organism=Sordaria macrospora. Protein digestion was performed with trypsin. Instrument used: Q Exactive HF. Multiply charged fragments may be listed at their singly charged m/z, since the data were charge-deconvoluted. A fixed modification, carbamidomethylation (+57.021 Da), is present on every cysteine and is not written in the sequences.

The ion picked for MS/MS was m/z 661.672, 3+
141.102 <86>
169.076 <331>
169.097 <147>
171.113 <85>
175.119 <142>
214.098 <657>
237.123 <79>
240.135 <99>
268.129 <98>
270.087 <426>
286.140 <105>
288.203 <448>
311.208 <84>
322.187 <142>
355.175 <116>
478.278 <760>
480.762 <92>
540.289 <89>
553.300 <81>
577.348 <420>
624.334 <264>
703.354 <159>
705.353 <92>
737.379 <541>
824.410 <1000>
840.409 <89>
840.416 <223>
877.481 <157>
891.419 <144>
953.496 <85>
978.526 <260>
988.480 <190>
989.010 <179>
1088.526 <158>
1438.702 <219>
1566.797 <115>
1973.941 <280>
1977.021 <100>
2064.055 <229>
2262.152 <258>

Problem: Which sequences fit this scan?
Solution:
1) APAVGIDLGTTYSCVGVFR - 99%

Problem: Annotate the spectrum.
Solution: 175.12 y1, 322.19 y2, 478.28 y4, 577.35 y5, 737.38 y6, 824.41 y7, 1088.53 y9, 169.10 b2, 240.14 b3, 624.33 b7, 877.48 b10-H2O, 978.53 b11-H2O, 141.10 a2, 171.11 AV internal, 286.14 GID internal, 553.30 PAVGID internal

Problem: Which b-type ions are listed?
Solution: b2, b3 and b7.

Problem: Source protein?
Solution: Heat shock protein 70 (SMACR_08900, A0A8S8ZGZ7), residues 2 to 20.

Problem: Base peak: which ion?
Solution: At m/z 824.410: y7, corresponding to the last 7 residues (SCVGVFR), charge 1+.